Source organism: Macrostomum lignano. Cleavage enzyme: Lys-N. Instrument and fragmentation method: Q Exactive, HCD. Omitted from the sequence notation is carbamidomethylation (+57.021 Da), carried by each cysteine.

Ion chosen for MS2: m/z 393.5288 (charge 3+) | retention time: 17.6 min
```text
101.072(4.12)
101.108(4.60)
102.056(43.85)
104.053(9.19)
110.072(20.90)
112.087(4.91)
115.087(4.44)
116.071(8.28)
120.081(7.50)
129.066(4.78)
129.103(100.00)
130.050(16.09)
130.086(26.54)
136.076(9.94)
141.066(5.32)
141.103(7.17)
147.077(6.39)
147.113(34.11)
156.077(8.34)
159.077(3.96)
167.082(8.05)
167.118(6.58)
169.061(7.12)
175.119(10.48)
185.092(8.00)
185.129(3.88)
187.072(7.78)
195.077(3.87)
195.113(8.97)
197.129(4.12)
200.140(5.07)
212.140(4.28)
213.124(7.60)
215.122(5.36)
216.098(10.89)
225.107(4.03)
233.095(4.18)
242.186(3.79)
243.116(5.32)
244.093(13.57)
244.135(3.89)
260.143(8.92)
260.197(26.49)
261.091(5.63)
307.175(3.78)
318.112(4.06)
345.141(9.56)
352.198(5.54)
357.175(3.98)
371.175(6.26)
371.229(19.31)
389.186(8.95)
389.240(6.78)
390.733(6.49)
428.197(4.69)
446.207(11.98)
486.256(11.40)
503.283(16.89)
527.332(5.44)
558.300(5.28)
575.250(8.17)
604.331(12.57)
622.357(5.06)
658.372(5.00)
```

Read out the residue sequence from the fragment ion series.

In neutral form, the 3+ precursor at m/z 393.5288 has a mass of 1177.565 Da.

y series, C-terminal residue first, counted from water plus a proton (19.018):
y1 147.113: +128.095 = K
y2 260.197: +113.084 = L/I
y3 389.240: +129.043 = E
y4 503.283: +114.043 = N
y5 604.331: +101.048 = T
Mass difference, last y ion to MH+: 574.24 = an unassigned stretch

b ladder (N-terminus first), start = proton (1.007):
b2 260.143: +259.136 = a gap that could be K + M
b3 389.186: +129.043 = E
b4 446.207: +57.021 = G
b5 575.250: +129.043 = E

These singly charged ions give only part of the sequence: (259.136 Da)EGETNELK. Each L may be isoleucine.

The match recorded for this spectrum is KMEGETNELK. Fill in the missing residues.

259.136: KM, 259.135 by calculation
The whole peptide comes to 1177.565 Da, against 1177.565 measured.

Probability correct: 0.99
Annotated peaks: 101.108 a1 | 102.056 immonium E | 104.053 immonium M | 129.103 y1-H2O | 130.086 y1-NH3 | 147.113 y1 | 242.186 y2-H2O | 243.116 b2-NH3 | 260.143 b2 | 260.197 y2 | 318.112 internal MEG | 345.141 internal ETN | 357.175 internal NEL | 371.175 b3-H2O | 371.229 y3-H2O | 389.186 b3 | 389.240 y3 | 428.197 b4-H2O | 446.207 b4 | 486.256 y4-NH3 | 503.283 y4 | 575.250 b5 | 604.331 y5